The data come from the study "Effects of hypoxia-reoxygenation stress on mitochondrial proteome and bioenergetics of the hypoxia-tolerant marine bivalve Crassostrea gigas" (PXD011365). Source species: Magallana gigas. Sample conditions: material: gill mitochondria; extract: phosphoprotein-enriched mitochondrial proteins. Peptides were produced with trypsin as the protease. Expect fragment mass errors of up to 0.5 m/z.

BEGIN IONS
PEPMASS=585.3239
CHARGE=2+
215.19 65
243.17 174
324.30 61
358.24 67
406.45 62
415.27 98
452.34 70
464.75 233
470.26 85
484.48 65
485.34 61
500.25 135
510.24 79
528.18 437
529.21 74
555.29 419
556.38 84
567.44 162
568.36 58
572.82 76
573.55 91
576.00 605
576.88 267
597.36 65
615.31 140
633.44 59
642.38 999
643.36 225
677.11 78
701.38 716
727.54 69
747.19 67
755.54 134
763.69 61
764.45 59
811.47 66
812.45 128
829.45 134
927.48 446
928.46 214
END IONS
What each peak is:
- 555.29: y5
- 642.38: y6
- 755.54: y7
- 812.45: y8
- 927.48: y9
- 464.75: y9^2
- 243.17: b2
- 358.24: b3
- 415.27: b4
- 528.18: b5
- 615.31: b6
- 510.24: b5-18
- 597.36: b6-18
- 215.19: a2
- 500.25: a5
- 576.00: precursor-18^2
- 529.21: b5 13C
- 556.38: y5 13C
- 643.36: y6 13C
- 928.46: y9 13C
Top hit: LEDGISPPTIK
ID confidence: 99%
Alternative assignments: none in contention
Mass error: -0.6 ppm; Intensity explained: 67%; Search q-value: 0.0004; Neutral mass: 1168.633 Da; Stretches of unproven order: L1-E2, P7-K11